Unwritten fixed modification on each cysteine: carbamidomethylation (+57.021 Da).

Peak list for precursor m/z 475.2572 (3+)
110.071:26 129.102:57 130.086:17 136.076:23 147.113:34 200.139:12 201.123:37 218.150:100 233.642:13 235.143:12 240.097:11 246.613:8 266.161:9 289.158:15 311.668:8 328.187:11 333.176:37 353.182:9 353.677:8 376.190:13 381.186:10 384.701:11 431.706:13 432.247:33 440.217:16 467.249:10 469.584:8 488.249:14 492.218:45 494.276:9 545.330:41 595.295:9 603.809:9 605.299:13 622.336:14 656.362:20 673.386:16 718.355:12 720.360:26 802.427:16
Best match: HKDLQQ(+0.98)QLVDAK (confident)
Mods: deamidation on Q6; Elemental formula: C61H102N18O21; Error: +2.2 ppm; Intensity explained: 75%; Organism: Homo sapiens
Fragment annotation: 110.071 = imm(H) | 129.102 = y1-H2O | 130.086 = y1-NH3 | 147.113 = y1 | 200.139 = y2-H2O | 201.123 = y2-NH3 | 218.150 = y2 | 266.161 = b2 | 311.668 = b5++ | 328.187 = y6-H2O++ | 333.176 = y3 | 376.190 = b6++ | 381.186 = b3 | 431.706 = b7-NH3++ | 432.247 = y4 | 440.217 = b7++ | 469.584 = p-NH3+++ | 488.249 = b8-NH3++ | 494.276 = b4 | 545.330 = y5 | 595.295 = b10-NH3++ | 603.809 = b10++ | 605.299 = b5-NH3 | 622.336 = b5 | 656.362 = y6-NH3 | 673.386 = y6 | 802.427 = y7

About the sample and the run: Sample origin: Homo sapiens. The peptides result from digestion with trypsin. Acquired with HCD fragmentation.